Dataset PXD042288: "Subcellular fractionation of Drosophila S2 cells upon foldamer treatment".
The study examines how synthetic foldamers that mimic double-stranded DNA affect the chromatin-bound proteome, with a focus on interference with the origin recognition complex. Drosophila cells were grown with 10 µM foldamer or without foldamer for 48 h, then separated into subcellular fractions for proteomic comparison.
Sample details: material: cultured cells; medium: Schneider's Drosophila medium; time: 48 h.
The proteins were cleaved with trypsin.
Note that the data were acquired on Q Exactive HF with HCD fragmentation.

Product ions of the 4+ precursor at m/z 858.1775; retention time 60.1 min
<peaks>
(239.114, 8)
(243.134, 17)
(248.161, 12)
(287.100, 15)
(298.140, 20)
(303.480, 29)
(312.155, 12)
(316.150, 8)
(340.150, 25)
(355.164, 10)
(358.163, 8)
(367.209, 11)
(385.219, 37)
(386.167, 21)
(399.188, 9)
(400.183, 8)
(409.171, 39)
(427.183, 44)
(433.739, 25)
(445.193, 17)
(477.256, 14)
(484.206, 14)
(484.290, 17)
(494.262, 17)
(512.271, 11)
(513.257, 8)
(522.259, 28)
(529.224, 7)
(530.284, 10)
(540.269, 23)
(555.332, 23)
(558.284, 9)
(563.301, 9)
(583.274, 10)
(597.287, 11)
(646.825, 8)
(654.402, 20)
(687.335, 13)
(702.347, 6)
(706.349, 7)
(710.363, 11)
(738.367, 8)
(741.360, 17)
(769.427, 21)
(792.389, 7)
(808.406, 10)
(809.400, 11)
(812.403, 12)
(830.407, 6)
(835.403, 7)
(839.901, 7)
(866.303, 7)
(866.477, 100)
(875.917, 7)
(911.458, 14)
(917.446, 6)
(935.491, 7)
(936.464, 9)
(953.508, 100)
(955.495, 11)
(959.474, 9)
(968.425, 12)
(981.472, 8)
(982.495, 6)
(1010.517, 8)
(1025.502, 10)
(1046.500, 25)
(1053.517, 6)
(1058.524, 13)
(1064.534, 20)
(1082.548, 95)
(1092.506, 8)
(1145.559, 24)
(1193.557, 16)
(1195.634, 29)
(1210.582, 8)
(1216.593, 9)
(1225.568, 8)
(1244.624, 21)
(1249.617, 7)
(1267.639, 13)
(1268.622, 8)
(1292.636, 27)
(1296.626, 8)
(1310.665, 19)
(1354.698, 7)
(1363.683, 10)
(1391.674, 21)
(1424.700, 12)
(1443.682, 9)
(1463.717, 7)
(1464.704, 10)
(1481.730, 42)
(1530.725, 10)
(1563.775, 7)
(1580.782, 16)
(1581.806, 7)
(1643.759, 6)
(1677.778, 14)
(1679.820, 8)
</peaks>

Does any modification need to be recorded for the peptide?
No reportable modification.

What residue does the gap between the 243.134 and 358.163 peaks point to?
Subtraction gives 115.029, which matches the residue mass of aspartate (D) (115.027).

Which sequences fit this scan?
ELDSLFSFATRPEQEVVGNDLESPDVAVHTK [0.99]

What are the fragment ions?
y2: 248.161
y3: 385.219
y4: 484.290
y5: 555.332
y6: 654.402
y7: 769.427
y8: 866.477
y8²⁺: 433.739
y9: 953.508
y9²⁺: 477.256
y10: 1082.548
y11: 1195.634
y12: 1310.665
y13: 1424.700
y14: 1481.730
y14²⁺: 741.360
y15: 1580.782
b2: 243.134
b3: 358.163
b4: 445.193
b5: 558.284
b7: 792.389
b11: 1267.639
b15²⁺: 875.917
y3-H2O: 367.209
y9-H2O: 935.491
y9-NH3: 936.464
y10-H2O: 1064.534
y12-H2O: 1292.636
y12-H2O²⁺: 646.825
y14-H2O: 1463.717
y14-NH3: 1464.704
y15-NH3: 1563.775
b3-H2O: 340.150
b4-H2O: 427.183
b5-H2O: 540.269
b6-H2O: 687.335
b11-H2O: 1249.617
b13-H2O²⁺: 738.367
a5: 530.284
internal HT: 239.114
internal GND: 287.100
internal LDS-H2O: 298.140
internal PDV: 312.155
internal LDS: 316.150
internal PEQ: 355.164
internal VGND: 386.167
internal SPDV: 399.188
internal GNDL: 400.183
internal PEQE: 484.206
internal PEQEV: 583.274

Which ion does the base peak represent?
m/z 953.508 is labelled y9, which refers to the last 9 residues (SPDVAVHTK), charge 1+.

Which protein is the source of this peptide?
Adenylyltransferase and sulfurtransferase MOCS3 (Mocs3, Q9VLJ8), residues 33 to 63.

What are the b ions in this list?
b2, b3, b4, b5, b7, b11 and b15.